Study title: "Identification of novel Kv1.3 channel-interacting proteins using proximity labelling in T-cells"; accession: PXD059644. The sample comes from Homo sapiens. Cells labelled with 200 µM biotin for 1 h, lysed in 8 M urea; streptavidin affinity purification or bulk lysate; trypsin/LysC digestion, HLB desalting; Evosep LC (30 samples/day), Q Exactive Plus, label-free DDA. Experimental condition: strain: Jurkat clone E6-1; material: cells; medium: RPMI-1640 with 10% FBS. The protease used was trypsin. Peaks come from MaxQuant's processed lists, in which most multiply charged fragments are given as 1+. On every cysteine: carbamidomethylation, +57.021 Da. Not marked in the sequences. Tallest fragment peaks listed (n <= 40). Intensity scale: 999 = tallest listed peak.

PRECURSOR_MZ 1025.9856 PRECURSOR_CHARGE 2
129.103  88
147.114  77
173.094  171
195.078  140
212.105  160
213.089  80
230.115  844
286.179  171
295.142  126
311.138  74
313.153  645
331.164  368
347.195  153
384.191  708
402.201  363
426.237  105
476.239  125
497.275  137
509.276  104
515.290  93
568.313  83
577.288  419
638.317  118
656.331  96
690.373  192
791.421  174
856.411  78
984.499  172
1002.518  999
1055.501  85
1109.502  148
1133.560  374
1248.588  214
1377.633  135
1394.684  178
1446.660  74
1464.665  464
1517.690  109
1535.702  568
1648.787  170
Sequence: TQTAIASEDMPNTLTEAEK via the M+1 peak, probability 90%
Modifications: none | Chemical formula: C84H140N22O35S | Calculated monoisotopic mass: 2048.9572 Da | Intensity explained: 89% | Bond coverage: 15 of 18 | Neutral mass: 2049.957 Da (M+1 peak) | Order taken from the database: T1-Q2, P11-N12, A17-E18
Ion assignments:
| m/z | ion |
|---|---|
| 1002.518 | y9 |
| 230.115 | b2 |
| 384.191 | b4-H2O |
| 313.153 | b3-H2O |
| 1535.702 | y14 |
| 1464.665 | y13 |
| 577.288 | y5 |
| 1133.560 | y10 |
| 331.164 | b3 |
| 402.201 | b4 |
| 1248.588 | y11 |
| 690.373 | y6 |
| 791.421 | y7 |
| 984.499 | y9-H2O |
| 173.094 | int. TA |
| 286.179 | int. TAI |
| 1648.787 | y15 |
| 212.105 | b2-H2O |
| 347.195 | y3 |
| 497.275 | b5-H2O |
| 1377.633 | y12 |
| 476.239 | y4 |
| 1517.690 | y14-H2O |
| 426.237 | int. PNTL |
| 656.331 | b7-NH3 |
| 515.290 | b5 |
| 129.103 | y1-H2O |
| 568.313 | b6-H2O |
| 213.089 | b2-NH3 |
| 147.114 | y1 |
| 1446.660 | y13-H2O |